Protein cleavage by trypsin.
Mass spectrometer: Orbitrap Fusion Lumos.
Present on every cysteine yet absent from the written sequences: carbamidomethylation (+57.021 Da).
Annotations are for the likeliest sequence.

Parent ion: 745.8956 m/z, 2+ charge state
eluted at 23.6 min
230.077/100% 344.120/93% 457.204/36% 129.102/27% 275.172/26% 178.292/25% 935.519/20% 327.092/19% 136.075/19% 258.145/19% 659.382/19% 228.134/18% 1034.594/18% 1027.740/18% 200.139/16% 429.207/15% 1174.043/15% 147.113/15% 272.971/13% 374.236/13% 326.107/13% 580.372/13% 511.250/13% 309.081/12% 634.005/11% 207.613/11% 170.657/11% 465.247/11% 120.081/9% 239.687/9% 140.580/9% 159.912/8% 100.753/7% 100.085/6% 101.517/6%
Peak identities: 147.113: y1+, 275.172: y2+, 374.236: y3+, 935.519: y8+, 1034.594: y9+, 230.077: b2+, 344.120: b3+, 457.204: b4+, 129.102: y1-H2O+, 258.145: y2-NH3+, 326.107: b3-H2O+, 327.092: b3-NH3+, 429.207: a4+, 200.139: internal NI-CO, 228.134: internal NI, 136.075: Y immonium
Assignment: NDNIVYIGDLVQK
Chance of being right: 0.99
Modified residues: none
Precursor mass error: -0.7 ppm
Bonds covered: 7 of 12
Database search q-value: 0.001
Neutral mass: 1489.777 Da